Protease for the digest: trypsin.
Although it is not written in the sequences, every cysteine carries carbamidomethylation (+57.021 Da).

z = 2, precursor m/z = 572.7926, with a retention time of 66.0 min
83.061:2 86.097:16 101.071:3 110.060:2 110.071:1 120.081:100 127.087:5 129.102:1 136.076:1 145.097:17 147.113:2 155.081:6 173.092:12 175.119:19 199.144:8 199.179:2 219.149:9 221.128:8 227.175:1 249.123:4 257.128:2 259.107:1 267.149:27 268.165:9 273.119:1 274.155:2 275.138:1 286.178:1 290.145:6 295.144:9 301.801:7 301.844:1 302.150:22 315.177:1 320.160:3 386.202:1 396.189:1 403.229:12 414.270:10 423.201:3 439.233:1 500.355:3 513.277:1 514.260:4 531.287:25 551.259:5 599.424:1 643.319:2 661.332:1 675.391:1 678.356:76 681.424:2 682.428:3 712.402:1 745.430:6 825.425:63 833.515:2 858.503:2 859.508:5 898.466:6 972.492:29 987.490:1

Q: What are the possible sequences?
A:
* ATFFFQIDR (prob. 0.99)

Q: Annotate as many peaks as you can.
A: y1 +R at 175.12, y2 +D at 290.15, y3 +I at 403.23, y4 +Q at 531.29, y5 +F at 678.36, y6 +F at 825.43, y7 +F at 972.49, b2 +AT at 173.09, b3 +F at 320.16, y2-NH3 at 273.12, y3-NH3 at 386.20, y4-H2O at 513.28, y4-NH3 at 514.26, y5-NH3 at 661.33, b2-H2O at 155.08, b3-H2O at 302.15, a2 at 145.10, TF-CO internal at 221.13, TF internal at 249.12, FF-CO internal at 267.15, FF internal at 295.14, TFF internal at 396.19, FFQ internal at 423.20, imm. L/I at 86.10, imm. Q at 101.07, imm. F at 120.08

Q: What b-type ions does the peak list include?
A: b2 and b3.

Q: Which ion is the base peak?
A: Peak at m/z 120.081, assigned imm. F: the immonium ion of phenylalanine.